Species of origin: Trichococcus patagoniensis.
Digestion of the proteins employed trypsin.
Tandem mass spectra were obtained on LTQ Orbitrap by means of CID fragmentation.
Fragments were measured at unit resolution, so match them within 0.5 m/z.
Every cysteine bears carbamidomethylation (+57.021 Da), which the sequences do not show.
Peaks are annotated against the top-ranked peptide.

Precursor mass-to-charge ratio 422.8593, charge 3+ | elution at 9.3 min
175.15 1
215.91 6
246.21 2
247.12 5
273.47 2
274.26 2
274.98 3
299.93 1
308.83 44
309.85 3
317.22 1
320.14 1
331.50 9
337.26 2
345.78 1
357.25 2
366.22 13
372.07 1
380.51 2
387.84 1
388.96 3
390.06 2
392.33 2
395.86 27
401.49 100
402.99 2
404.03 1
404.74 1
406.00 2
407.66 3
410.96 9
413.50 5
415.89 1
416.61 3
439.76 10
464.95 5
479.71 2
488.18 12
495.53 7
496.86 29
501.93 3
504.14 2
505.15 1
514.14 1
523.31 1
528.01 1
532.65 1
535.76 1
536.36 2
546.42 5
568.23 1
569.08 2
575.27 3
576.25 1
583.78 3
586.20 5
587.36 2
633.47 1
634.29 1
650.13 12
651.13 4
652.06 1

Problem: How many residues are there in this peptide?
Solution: It has 10 residues.

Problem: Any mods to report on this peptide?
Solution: Yes, it is modified: cyclisation to pyroglutamate on the N-terminus and oxidation on M4.

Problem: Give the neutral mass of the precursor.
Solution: The calculation (m/z − 1.00728) × 3 returns 1265.556 Da.

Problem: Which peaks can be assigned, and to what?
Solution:
- 308.83: y5²⁺
- 366.22: y6²⁺
- 439.76: y7²⁺
- 496.86: y8²⁺
- 331.50: y8³⁺
- 274.98: b2
- 536.36: b4
- 247.12: a2

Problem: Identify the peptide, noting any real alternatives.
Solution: (-17.03)-QYNM(+15.99)DADRVR
Posterior probability: 0.99